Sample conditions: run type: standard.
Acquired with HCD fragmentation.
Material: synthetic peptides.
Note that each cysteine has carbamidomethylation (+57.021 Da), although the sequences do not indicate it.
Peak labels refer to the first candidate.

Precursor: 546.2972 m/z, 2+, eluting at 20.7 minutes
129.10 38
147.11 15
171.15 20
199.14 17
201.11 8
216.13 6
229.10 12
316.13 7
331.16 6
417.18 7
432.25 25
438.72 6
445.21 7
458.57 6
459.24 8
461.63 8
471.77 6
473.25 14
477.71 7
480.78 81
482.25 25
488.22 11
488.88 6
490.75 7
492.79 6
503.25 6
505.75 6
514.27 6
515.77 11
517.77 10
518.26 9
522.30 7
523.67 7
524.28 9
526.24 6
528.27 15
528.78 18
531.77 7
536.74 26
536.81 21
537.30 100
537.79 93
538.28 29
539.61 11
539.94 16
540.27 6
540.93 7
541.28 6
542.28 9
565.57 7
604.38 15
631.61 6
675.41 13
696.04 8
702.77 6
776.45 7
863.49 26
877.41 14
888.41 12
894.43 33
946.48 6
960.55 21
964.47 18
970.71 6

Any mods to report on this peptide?
Negative.

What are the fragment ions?
y1 (147.11), y5 (604.38), y6 (675.41), y7 (776.45), y8 (863.49), y8++ (432.25), y9 (960.55), y9++ (480.78), b2 (229.10), b3 (316.13), b4 (417.18), b5 (488.22), b9++ (473.25), y1-H2O (129.10), y9-H2O++ (471.77), a2 (201.11)

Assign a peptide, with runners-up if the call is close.
MPSTASLTRK (99%)